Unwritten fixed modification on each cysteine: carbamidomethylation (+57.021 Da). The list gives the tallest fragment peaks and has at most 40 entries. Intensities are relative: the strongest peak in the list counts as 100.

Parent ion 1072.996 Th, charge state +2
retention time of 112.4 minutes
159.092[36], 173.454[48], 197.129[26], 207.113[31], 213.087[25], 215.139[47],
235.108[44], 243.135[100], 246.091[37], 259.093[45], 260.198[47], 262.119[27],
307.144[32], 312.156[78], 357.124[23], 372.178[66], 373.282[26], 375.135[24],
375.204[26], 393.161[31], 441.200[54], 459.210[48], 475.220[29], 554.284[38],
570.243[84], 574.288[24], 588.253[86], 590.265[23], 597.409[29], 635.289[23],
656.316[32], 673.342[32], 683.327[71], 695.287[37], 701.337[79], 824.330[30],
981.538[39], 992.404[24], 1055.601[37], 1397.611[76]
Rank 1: IEMNFLPDVYVECEVCK
Confidence in the match: 0.90
Molecular formula: C94H145N21O30S3
Calculated mass: 2143.9628 Da
Cleavages seen: 6 of 16
Protein: UvrABC system protein A (uvrA, D5RCJ7)
Residues: 766-782
Observed mass: 2143.977 Da
Peak labels: 243.135 (b2) | 312.156 (internal PDV) | 1397.611 (y11) | 215.139 (a2) | 695.287 (y5) | 307.144 (y2) | 393.161 (internal MNF) | 824.330 (y6) | 475.220 (internal PDVY) | 375.204 (internal NFL) | 574.288 (internal PDVYV) | 375.135 (internal EMN) | 357.124 (internal EMN-H2O) | 635.289 (b5)

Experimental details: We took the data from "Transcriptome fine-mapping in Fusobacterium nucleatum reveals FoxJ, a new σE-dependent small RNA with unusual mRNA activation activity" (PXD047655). Sample origin: Fusobacterium nucleatum subsp. nucleatum ATCC 23726. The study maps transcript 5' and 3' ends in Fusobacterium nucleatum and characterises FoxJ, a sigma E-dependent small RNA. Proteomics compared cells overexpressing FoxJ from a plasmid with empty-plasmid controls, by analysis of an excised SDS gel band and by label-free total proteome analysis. Experimental condition: strain: ATCC 23726; material: cells; genome: NZ_CP028109.1. The protease used was trypsin. Measured on Orbitrap Fusion (HCD).